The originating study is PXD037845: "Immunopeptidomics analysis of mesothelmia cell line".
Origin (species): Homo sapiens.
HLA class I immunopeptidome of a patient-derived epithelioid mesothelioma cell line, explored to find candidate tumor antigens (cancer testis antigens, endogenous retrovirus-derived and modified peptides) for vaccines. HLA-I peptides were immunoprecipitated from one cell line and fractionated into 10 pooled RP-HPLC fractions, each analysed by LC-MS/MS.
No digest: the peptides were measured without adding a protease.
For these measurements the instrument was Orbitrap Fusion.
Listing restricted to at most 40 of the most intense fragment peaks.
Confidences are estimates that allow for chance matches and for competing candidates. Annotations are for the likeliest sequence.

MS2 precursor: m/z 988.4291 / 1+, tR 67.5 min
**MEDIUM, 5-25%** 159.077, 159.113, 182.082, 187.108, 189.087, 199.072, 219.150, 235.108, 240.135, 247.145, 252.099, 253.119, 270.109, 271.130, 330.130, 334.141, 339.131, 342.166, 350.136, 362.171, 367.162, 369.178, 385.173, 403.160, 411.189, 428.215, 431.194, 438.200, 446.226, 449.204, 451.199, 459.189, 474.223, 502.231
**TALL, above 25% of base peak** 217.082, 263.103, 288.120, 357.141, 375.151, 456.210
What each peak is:
y1 +Y 182.08
y2 +A 253.12
b2 +SE 217.08
b3 +A 288.12
b4 +S 375.15
b5 +V 474.22
y2-H2O 235.11
y3-H2O 350.14
b4-H2O 357.14
b5-H2O 456.21
a2 189.09
a5 446.23
internal AS 159.08
internal SV-CO 159.11
internal SV 187.11
internal VF-CO 219.15
internal VF 247.15
internal FD 263.10
internal FDA 334.14
internal VFD 362.17
internal SVFD 449.20
Matches:
#1 SEASVFDAY (99%)
Chemical formula: C44H61N9O17 | Calculated monoisotopic mass: 987.4185 Da | Mass error: +3.3 ppm | Explained intensity: 71% | Backbone bonds with an ion: 6 of 8 | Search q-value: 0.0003